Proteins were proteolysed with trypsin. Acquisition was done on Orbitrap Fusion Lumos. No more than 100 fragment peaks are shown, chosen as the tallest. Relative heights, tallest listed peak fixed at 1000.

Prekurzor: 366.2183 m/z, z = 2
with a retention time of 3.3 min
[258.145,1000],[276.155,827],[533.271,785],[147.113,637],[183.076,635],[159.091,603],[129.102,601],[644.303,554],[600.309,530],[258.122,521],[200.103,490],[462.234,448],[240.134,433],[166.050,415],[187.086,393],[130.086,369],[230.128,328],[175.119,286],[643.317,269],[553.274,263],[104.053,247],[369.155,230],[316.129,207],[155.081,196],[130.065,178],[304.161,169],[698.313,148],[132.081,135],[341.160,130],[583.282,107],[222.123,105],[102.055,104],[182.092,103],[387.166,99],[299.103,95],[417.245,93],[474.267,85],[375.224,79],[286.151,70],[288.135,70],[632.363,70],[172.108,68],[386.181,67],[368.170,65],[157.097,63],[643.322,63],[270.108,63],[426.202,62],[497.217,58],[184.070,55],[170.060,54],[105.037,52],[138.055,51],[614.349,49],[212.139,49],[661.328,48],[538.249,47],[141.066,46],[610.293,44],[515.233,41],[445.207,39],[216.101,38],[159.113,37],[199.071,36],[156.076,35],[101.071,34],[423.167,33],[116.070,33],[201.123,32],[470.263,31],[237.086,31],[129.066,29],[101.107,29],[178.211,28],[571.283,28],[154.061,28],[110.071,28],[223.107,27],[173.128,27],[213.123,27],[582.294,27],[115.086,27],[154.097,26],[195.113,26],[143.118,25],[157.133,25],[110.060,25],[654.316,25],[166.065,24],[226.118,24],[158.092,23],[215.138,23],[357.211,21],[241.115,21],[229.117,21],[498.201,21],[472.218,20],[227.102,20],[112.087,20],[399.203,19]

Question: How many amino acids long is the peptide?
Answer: 7 residues in total.

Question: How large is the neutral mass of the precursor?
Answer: The calculation (m/z − 1.00728) × 2 returns 730.422 Da.

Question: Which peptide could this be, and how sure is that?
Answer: {"VGTVVEK": "high, 95%"}

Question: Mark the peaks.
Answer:
y1: 147.113
y2: 276.155
y3: 375.224
y6: 632.363
b2: 157.097
b3: 258.145
b4: 357.211
y1-NH3: 130.086
y6-H2O: 614.349
b3-H2O: 240.134
a2: 129.102
imm. K: 101.107
imm. E: 102.055

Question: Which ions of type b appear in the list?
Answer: b2, b3 and b4.

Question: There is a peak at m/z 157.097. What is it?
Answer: Ion b2 is the peak at m/z 157.097: the first 2 residues (VG), charge 1+.

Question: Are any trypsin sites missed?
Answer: Zero.

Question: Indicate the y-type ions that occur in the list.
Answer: y1, y2, y3 and y6.